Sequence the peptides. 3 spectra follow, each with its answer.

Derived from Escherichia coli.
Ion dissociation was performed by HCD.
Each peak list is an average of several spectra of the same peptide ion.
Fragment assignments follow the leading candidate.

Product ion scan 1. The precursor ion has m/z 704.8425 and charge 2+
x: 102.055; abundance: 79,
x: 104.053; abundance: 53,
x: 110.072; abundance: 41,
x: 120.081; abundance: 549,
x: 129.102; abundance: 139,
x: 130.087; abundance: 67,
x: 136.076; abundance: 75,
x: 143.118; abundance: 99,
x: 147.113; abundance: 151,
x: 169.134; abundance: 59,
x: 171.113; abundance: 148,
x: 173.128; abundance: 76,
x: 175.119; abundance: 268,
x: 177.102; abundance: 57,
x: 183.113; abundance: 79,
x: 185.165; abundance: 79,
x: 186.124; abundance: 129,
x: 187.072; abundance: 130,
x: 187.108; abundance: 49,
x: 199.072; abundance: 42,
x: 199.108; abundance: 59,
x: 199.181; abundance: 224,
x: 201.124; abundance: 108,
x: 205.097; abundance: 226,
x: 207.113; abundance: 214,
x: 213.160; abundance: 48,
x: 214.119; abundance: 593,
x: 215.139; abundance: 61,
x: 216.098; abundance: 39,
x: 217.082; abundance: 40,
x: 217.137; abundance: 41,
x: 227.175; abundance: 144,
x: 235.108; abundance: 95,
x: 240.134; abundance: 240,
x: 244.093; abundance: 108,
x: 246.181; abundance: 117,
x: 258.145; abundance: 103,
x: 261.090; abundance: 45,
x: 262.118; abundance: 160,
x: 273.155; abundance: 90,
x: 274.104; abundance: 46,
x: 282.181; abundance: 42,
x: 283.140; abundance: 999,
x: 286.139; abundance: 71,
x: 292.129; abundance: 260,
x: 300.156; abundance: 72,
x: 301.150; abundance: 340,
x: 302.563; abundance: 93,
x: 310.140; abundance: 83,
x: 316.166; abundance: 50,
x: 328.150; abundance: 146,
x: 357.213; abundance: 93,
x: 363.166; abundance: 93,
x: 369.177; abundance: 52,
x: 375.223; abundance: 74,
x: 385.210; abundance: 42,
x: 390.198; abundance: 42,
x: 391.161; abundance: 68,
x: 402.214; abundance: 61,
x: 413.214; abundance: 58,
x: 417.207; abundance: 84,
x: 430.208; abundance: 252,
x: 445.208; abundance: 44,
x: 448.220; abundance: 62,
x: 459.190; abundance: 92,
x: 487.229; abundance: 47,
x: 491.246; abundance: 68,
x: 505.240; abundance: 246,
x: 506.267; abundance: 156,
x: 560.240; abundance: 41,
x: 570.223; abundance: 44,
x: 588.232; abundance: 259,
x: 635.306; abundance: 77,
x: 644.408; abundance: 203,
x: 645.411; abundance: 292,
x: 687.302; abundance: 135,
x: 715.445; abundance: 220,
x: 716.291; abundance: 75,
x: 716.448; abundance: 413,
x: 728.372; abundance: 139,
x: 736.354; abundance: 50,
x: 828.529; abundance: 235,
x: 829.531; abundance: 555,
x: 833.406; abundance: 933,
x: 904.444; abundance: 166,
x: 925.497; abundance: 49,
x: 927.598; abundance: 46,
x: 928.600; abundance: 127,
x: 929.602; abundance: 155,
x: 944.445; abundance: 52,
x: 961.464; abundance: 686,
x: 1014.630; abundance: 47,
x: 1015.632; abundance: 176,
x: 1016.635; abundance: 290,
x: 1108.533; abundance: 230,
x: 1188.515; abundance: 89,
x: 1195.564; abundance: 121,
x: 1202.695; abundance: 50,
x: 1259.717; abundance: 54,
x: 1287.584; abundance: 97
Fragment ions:
y1 147.113
y2 246.181
y3 375.223
y4 506.267
y5 635.306
y6 736.354
y7 833.406
y7^2 417.207
y8 904.444
y9 961.464
y10 1108.533
y11 1195.564
b2 214.119
b3 301.150
b4 448.220
b5 505.240
y1-H2O 129.102
y1-NH3 130.087
y3-H2O 357.213
y9-NH3 944.445
b3-H2O 283.140
b4-H2O 430.208
b5-H2O 487.229
a2 186.124
a3 273.155
internal PT-CO 171.113
internal LS-CO 173.128
internal FG-CO 177.102
internal LS-H2O 183.113
internal PT 199.108
internal LS 201.124
internal FG 205.097
internal SF-CO 207.113
internal SF 235.108
internal EM 261.090
internal SFG 292.129
internal PTE-H2O 310.140
internal PTE 328.150
internal SFGA 363.166
internal PTEM 459.190
internal PTEME 588.232
internal PTEMEV 687.302
E immonium 102.055
M immonium 104.053
F immonium 120.081
Sequences that fit:
1) [Carbamyl]-GLSFGAPTEMEVK, 0.99
Theoretical neutral mass: 1407.6704 Da

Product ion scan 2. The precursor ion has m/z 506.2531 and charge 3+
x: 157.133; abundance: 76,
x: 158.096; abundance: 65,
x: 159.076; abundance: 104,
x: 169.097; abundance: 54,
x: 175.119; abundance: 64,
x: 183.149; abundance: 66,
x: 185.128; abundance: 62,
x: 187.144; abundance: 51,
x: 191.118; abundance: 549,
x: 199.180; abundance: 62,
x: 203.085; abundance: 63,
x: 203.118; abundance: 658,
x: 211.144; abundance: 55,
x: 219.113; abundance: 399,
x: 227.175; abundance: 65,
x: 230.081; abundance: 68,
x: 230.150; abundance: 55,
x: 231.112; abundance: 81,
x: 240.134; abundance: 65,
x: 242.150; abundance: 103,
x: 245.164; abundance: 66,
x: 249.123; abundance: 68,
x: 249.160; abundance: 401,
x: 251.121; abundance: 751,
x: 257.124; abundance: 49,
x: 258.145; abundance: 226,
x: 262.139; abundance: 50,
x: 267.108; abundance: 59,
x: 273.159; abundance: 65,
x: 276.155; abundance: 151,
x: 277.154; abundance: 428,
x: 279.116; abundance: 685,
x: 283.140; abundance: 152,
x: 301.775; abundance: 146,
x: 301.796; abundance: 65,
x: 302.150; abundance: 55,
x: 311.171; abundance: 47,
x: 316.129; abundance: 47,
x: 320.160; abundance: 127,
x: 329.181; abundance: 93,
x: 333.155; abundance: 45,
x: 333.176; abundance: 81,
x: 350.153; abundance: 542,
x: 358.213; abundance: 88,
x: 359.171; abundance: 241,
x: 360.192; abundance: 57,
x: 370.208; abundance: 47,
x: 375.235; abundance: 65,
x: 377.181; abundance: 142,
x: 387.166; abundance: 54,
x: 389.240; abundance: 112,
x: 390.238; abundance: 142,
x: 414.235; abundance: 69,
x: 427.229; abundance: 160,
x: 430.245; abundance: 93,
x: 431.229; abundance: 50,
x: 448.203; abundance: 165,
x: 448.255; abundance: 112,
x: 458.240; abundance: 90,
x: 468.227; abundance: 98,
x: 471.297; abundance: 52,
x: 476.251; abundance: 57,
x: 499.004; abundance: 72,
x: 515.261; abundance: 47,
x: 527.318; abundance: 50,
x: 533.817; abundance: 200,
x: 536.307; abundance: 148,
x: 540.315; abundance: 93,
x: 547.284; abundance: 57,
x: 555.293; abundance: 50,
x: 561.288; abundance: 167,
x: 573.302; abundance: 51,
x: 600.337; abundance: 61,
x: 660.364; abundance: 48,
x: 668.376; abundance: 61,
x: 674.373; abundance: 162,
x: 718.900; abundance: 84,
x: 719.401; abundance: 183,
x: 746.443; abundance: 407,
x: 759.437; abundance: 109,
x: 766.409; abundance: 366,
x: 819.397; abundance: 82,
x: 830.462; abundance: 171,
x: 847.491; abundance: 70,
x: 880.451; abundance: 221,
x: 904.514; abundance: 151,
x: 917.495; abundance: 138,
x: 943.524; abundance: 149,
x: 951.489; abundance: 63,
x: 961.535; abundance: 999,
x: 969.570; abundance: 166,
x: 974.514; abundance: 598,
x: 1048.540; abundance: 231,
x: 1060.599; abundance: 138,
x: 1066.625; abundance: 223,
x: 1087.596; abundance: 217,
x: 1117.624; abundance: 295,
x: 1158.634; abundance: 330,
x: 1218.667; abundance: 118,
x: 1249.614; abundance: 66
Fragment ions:
y2 276.155
y3 389.240
y4 536.307
y6 746.443
b2 219.113
b3 320.160
b4 377.181
b5 476.251
y2-H2O 258.145
y9-H3PO4 943.524
y13-H3PO4^2 674.373
b3-H2O 302.150
b4-H2O 359.171
b5-H2O 458.240
b6-H2O 515.261
a2 191.118
a5 448.255
Sequences that fit:
1) AFTGVGGT[Phospho]PLFIEK, 0.95
Theoretical neutral mass: 1515.7374 Da

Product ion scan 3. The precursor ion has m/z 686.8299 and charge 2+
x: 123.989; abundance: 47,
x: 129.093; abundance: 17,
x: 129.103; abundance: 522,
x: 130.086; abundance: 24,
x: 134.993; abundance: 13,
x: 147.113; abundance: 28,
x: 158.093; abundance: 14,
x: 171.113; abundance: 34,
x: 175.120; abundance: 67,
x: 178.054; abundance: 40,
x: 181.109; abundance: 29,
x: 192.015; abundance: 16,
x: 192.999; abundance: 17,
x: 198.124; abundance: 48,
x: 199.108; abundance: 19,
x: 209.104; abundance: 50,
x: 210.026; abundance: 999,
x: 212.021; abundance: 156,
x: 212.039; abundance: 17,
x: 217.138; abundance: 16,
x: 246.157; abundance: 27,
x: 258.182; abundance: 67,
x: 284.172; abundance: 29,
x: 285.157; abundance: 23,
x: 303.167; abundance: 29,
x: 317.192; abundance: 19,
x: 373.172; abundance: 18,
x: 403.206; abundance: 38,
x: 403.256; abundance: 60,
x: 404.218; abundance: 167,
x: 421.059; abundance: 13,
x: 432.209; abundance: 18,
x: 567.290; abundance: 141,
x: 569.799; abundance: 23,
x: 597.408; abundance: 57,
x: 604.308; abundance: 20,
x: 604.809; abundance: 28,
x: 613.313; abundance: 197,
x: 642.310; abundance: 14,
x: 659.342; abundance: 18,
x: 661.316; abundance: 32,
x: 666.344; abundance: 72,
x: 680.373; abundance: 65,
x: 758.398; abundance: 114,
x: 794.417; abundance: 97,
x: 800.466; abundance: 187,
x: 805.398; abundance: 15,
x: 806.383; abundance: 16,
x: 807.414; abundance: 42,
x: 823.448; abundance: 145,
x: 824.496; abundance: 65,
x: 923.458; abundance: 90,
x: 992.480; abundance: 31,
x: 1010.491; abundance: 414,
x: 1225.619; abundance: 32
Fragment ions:
y1 175.120
y2 246.157
y3 317.192
y5 567.290
y6 680.373
y7 794.417
y8 923.458
y9 1010.491
y10^2 569.799
y11 1225.619
y11^2 613.313
y1-NH3 158.093
y9-H2O 992.480
y11-H2O^2 604.308
internal SKS-H2O 285.157
internal SKS 303.167
internal SKSE 432.209
y11-H2O^2 13C 604.809
Sequences that fit:
1) M[Oxidation]SKSENLYSAAR, 0.99
Theoretical neutral mass: 1371.6453 Da